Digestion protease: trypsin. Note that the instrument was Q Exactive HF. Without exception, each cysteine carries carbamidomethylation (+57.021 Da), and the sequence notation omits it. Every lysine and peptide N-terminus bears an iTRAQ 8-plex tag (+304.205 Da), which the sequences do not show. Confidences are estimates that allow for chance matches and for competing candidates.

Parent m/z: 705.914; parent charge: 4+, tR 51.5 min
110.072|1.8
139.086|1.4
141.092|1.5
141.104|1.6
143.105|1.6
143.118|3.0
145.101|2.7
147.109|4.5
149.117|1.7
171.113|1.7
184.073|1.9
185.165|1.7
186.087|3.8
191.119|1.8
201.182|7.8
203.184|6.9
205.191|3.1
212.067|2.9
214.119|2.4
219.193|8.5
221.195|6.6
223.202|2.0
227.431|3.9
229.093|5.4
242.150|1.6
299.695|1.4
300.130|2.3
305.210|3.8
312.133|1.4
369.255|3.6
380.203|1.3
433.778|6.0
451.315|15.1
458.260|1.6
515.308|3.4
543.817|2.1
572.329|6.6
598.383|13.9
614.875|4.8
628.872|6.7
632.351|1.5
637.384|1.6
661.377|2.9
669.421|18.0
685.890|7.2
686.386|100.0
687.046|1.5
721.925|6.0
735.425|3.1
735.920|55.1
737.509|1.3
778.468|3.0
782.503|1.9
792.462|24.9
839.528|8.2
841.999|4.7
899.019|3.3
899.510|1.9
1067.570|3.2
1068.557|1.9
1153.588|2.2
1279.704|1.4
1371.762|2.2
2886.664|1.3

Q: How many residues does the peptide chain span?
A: It contains 18 residues.

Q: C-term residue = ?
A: That is lysine (K).

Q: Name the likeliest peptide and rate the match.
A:
- KEYGGLDVLVNNAGIAFK [99%]

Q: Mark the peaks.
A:
int GL-CO: 143.118
int GL: 171.113
int NA: 186.087
int VN: 214.119
int NN: 229.093
int AGI: 242.150
y2(2+): 299.695
int NNA: 300.130
intact tag: 305.210
b1(2+): 369.255
b2(2+): 433.778
y1: 451.315
b3(2+): 515.308
b4(2+): 543.817
b5(2+): 572.329
y2: 598.383
b6(2+): 628.872
y3: 669.421
b7(2+): 686.386
b8(2+): 735.920
b1: 737.509
y4: 782.503
b9(2+): 792.462
y5: 839.528
b10(2+): 841.999
b11(2+): 899.019
b7: 1371.762

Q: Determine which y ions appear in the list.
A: y1, y2, y3, y4 and y5.

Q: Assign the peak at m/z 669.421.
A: m/z 669.421 is due to y3, that is, the last 3 residues (AFK), charge 1+.

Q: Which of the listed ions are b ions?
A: b1, b2, b3, b4, b5, b6, b7, b8, b9, b10 and b11.

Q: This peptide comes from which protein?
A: Carbonyl reductase (NADPH) (LOC108633281, A0A452DR39), residues 79 to 96 (not unique: other genes encoding it, 1).